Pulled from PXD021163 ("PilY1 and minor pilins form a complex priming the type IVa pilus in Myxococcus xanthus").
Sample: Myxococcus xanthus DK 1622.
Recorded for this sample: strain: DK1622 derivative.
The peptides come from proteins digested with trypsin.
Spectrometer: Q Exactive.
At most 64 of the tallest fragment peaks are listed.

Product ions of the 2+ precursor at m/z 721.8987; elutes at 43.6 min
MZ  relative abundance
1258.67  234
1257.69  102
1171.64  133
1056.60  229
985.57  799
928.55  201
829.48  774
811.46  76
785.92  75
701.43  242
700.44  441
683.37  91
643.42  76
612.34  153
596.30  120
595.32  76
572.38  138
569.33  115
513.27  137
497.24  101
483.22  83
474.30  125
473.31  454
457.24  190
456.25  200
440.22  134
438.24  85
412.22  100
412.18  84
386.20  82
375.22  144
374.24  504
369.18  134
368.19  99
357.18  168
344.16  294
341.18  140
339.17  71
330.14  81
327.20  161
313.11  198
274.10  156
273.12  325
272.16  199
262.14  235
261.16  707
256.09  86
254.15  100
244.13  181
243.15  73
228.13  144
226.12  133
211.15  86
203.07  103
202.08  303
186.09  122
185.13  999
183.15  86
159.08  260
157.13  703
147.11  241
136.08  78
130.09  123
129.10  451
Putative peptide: IASNAGVEGAVVINK as its M+1 isotope
Assignment confidence: 0.75
Other candidates: IASN[+0.9840]AGVEGAVVINK (0.10)
Deamidation and a 13C precursor both add about 1 Da.
Organism: Myxococcus xanthus | Measured neutral mass: 1441.783 Da (M+1 peak)
Peak labels for the leading candidate: 129.10 y1-H2O+, 130.09 y1-NH3+, 147.11 y1+, 157.13 a2+, 159.08 internal AS, 185.13 b2+, 186.09 internal NA, 202.08 internal SN, 228.13 internal IN, 243.15 y2-H2O+, 244.13 y2-NH3+, 254.15 b3-H2O+, 261.16 y2+, 272.16 b3+, 273.12 internal ASN, 327.20 internal VIN, 330.14 internal SNAG, 344.16 internal ASNA, 357.18 internal AGVE, 368.19 b4-H2O+, 369.18 b4-NH3+, 374.24 y3+, 386.20 b4+, 440.22 b5-NH3+, 457.24 b5+, 473.31 y4+, 497.24 b6-NH3+, 572.38 y5+, 595.32 b7-H2O+, 596.30 b7-NH3+, 643.42 y6+, 700.44 y7+, 829.48 y8+, 928.55 y9+, 985.57 y10+, 1056.60 y11+, 1257.69 y13+